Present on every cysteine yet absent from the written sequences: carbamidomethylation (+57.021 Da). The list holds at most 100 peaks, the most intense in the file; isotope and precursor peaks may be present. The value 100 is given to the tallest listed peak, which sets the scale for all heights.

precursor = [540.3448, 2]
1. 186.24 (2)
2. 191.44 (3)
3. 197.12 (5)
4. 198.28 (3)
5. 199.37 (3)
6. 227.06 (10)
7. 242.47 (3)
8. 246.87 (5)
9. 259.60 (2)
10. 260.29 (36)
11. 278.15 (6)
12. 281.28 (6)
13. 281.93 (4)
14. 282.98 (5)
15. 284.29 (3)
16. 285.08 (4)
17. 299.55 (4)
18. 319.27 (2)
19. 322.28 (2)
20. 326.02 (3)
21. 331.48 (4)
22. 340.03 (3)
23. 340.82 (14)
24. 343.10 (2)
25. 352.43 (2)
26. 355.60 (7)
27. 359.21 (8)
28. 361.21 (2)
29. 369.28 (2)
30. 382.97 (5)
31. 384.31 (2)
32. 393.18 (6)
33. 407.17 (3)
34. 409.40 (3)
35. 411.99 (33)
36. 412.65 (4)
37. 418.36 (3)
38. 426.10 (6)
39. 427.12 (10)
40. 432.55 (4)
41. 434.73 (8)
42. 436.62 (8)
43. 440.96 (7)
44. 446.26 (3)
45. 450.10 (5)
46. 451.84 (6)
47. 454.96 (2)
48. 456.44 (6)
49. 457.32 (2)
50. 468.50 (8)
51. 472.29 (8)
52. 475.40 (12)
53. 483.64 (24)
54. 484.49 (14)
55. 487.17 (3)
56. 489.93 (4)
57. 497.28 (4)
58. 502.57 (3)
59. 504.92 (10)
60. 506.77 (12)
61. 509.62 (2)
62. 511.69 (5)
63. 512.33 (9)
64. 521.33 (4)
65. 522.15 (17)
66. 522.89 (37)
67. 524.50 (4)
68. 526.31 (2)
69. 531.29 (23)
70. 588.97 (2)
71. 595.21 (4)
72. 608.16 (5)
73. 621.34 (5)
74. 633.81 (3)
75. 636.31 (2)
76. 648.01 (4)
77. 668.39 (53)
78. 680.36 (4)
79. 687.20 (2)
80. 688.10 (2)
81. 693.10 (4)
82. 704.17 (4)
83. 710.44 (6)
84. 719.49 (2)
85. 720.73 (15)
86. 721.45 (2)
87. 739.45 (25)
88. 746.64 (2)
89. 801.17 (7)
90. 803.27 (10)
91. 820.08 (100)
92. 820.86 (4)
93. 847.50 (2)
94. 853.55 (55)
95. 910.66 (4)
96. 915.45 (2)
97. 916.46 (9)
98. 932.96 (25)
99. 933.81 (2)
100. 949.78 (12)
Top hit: [Acetyl]-ALNAPVLVLK
Match confidence: 99%
Modifications: acetylation on the N-terminus | Theoretical neutral mass: 1078.6750 Da | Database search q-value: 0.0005 | Neutral mass: 1078.675 Da
Fragment annotation: y2 (260.29), y3 (359.21), y4 (472.29), y6 (668.39), y7 (739.45), y8 (853.55), y8 2+ (427.12), y9 2+ (483.64), b2 (227.06), b4 (411.99), b6 (608.16), b8-NH3 (803.27), b9-H2O (915.45), b9-NH3 (916.46), precursor-H2O 2+ (531.29)

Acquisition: This one is from Oryza sativa. The sample: material: undifferentiated cultured cells; extract: tryptic digest; fraction: SCX fraction 1. Digestion: trypsin. Instrument used: LTQ Orbitrap. Fragment masses are of low resolution, good to about 0.5 m/z.